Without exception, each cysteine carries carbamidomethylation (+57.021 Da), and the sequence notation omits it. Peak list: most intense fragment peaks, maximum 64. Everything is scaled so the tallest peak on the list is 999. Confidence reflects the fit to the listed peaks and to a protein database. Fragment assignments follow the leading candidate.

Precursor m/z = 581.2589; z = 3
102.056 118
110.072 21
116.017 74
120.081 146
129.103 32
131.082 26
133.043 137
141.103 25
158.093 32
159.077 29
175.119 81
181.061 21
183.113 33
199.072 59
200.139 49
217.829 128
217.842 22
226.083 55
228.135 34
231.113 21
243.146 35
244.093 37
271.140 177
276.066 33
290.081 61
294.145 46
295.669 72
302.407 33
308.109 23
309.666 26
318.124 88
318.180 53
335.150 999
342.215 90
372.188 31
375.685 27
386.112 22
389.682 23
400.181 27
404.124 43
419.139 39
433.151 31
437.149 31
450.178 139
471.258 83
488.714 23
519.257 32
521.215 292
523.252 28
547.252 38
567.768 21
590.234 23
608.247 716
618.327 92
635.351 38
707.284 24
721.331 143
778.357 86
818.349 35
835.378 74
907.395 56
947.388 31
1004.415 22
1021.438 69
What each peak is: 175.12 is y1; 335.15 is y2; 450.18 is y3; 521.22 is y4; 608.25 is y5; 721.33 is y6; 835.38 is y7; 342.22 is b2; 471.26 is b3; 618.33 is b4; 309.67 is b4²⁺; 778.36 is b5; 389.68 is b5²⁺; 907.40 is b6; 1021.44 is b7; 567.77 is b8²⁺; 158.09 is y1-NH3; 318.12 is y2-NH3; 433.15 is y3-NH3; 590.23 is y5-H2O; 818.35 is y7-NH3; 947.39 is y8-NH3; 1004.42 is b7-NH3; 131.08 is int SA-CO; 159.08 is int SA; 200.14 is int NL-CO; 226.08 is int EN-H2O; 228.14 is int NL; 244.09 is int EN; 276.07 is int DC; 290.08 is int CE; 308.11 is int FC; 372.19 is int K(+114.04)E; 386.11 is int CEN-H2O; 404.12 is int CEN; 419.14 is int EFC-H2O; 437.15 is int EFC; 519.26 is int K(+114.04)EF; 102.06 is E immonium; 120.08 is F immonium; 133.04 is C(cam) immonium
Peptide: VK(+114.04)EFCENLSADCR - secure
Calculated mass: 1740.7560 Da
Error: -0.6 ppm
Stretches of unproven order: V1-K2

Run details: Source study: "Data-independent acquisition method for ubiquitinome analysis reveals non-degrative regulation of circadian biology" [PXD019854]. The sample under study is from Homo sapiens. The study develops a data-independent acquisition workflow for antibody-enriched diGly (ubiquitin remnant) peptides and applies it to TNF signaling and the circadian ubiquitinome in human cell lines. Conditions of this sample: strain: U2OS; material: cells; treatment: MG132 (proteasome inhibitor); dose: 10 µM; time: 4 h; medium: DMEM with 10% fetal bovine serum; extract: diGly (K-ε-GG) antibody enrichment; fraction: pool P1. Peptides were produced with trypsin as the protease. Acquired on Q Exactive with HCD.